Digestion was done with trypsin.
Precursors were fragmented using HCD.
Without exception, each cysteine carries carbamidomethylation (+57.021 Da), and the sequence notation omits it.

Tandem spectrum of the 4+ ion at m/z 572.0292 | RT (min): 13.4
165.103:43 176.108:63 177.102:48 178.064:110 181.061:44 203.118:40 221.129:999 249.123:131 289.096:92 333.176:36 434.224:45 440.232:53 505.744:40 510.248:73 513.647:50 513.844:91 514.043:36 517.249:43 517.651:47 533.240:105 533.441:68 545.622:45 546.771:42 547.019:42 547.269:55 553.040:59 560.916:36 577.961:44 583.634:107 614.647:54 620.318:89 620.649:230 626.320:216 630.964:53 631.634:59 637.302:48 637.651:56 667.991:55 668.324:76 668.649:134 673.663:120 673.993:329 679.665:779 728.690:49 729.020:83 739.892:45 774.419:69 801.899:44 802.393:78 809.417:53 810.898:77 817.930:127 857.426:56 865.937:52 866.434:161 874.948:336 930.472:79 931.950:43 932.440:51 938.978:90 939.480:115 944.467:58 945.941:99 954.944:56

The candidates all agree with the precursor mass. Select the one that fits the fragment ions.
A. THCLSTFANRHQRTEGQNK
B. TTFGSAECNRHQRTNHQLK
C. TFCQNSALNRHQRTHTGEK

C; TFCQNSALNRHQRTHTGEK.

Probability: 0.99
Assigned peaks:
333.176	y3
434.224	y4
817.930	y14(2+)
545.622	y14(3+)
874.948	y15(2+)
583.634	y15(3+)
938.978	y16(2+)
626.320	y16(3+)
679.665	y17(3+)
728.690	y18(3+)
546.771	y18(4+)
249.123	b2
809.417	y14-NH3(2+)
865.937	y15-H2O(2+)
866.434	y15-NH3(2+)
930.472	y16-NH3(2+)
221.129	a2
289.096	int. CQ
547.019	y18(4+) M+1
547.269	y18(4+) M+2
729.020	y18(3+) M+1
939.480	y16(2+) M+1